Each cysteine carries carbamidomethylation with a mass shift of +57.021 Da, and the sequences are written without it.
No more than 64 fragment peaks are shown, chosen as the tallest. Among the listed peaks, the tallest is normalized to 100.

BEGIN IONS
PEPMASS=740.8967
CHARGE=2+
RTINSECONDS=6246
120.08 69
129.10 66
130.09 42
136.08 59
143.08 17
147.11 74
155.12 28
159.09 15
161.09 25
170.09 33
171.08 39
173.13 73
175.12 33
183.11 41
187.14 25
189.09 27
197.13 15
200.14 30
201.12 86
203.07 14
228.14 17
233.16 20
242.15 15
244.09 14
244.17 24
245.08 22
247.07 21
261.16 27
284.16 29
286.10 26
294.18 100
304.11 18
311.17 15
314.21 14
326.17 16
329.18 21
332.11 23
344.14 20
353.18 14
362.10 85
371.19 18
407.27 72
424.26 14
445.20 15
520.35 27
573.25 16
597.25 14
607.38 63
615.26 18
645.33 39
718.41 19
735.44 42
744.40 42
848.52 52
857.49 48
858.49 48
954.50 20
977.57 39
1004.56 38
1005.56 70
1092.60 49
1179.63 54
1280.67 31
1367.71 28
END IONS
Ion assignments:
- y1 +K, 147.11
- y2 +F, 294.18
- y3 +I, 407.27
- y4 +I, 520.35
- y5 +S, 607.38
- y6 +Q, 735.44
- y7 +L, 848.52
- y8 +E, 977.57
- y9 +D, 1092.60
- y10 +S, 1179.63
- y11 +T, 1280.67
- y12 +S, 1367.71
- b2 +IS, 201.12
- y1-H2O, 129.10
- y1-NH3, 130.09
- y6-NH3, 718.41
- b2-H2O, 183.11
- b3-H2O, 284.16
- b4-H2O, 371.19
- b6-H2O, 615.26
- a2, 173.13
- int ST-CO, 161.09
- int ST-H2O, 171.08
- int ST, 189.09
- int SD, 203.07
- int IF-CO, 233.16
- int LQ, 242.15
- int DE, 245.08
- int IF, 261.16
- int TSD-H2O, 286.10
- int TSD, 304.11
- int LQS-H2O, 311.17
- int SII, 314.21
- int LQS, 329.18
- int SDE, 332.11
- F immonium, 120.08
ID: ISTSDELQSIIFK
Estimated confidence: near certain
Modifications: none; Elemental formula: C66H109N15O23; Calculated mass: 1479.7821 Da; Error: -2.2 ppm; Backbone bonds with an ion: 12 of 12; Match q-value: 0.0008; Order taken from the database: none

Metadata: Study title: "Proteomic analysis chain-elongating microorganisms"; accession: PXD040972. Conditions of this sample: organism: Clostridium kluyveri-dominated enrichment culture; material: cell pellet; medium: mineral medium. Proteolytic enzyme: trypsin. Data were collected with HCD fragmentation on Q Exactive.